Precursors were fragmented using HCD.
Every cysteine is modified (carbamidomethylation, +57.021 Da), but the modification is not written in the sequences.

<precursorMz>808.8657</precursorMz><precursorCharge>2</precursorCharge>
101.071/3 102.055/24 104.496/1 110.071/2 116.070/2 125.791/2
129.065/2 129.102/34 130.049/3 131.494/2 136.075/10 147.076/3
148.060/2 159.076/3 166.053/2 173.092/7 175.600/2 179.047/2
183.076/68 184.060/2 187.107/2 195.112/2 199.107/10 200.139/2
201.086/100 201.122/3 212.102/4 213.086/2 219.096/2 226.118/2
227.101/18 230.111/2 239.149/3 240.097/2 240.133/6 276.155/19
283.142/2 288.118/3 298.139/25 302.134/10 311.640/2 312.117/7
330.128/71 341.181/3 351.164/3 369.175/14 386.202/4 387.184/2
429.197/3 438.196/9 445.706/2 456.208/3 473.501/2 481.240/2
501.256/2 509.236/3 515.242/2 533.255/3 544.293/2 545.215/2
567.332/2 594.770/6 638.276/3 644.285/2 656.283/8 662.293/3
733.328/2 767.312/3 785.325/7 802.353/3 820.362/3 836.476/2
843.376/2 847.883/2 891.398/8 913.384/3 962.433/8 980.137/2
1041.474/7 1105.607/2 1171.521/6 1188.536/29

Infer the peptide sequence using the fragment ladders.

Given a precursor m/z of 808.8657 and a charge of 2+, the neutral mass equals 1615.717 Da.

y ladder, starting at 19.018 for water plus a proton, read from the C-terminus:
y1 148.060: +129.042 = E
y2 276.155: +128.095 = K
y4 533.255: +257.100 = maybe A + W, or C(+57.02) + P, or E + Q; order not shown
y5 662.293: +129.038 = E
y6 733.328: +71.035 = A
y7 820.362: +87.034 = S
y8 891.398: +71.036 = A
y9 962.433: +71.035 = A
y11 1188.536: +226.103 = maybe E + P; order not shown
Last y ion to MH+: 428.19 = unidentified residues

From a start of one proton (1.007), the b ions read from the N-terminal end:
b1 130.049: +129.042 = tentatively E
b2 201.086: +71.037 = A
b3 330.128: +129.042 = E
b4 429.197: +99.069 = V

Together the steps give [gap 129.042]AEV[gap 226.103]AASAE[gap 257.100]KE, with each open stretch written as its mass.

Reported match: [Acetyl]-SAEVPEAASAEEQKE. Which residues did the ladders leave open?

129.042 Da is [Acetyl]-S, whose residues add up to 129.043.
226.103 Da is PE, whose residues add up to 226.095.
257.100 Da is EQ, whose residues add up to 257.101.
Calculated mass 1615.721 Da; observed 1615.717 Da.

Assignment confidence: high
Annotated peaks:
201.086 → b2
330.128 → b3
183.076 → b2-H2O
1188.536 → y11
298.139 → PEA internal
102.055 → a1
276.155 → y2
227.101 → PE internal
369.175 → PEAA internal
199.107 → PE-CO internal
302.134 → a3
891.398 → y8
962.433 → y9
173.092 → a2
312.117 → b3-H2O
594.770 → y11++
386.202 → y3-H2O
212.102 → AAS-H2O internal
533.255 → y4
101.071 → Q immonium
159.076 → AS internal
456.208 → PEAAS internal
288.118 → SAE internal
802.353 → y7-H2O
130.049 → b1
820.362 → y7
429.197 → b4
662.293 → y5
733.328 → y6
644.285 → y5-H2O
387.184 → y3-NH3
230.111 → AAS internal
515.242 → y4-H2O
148.060 → y1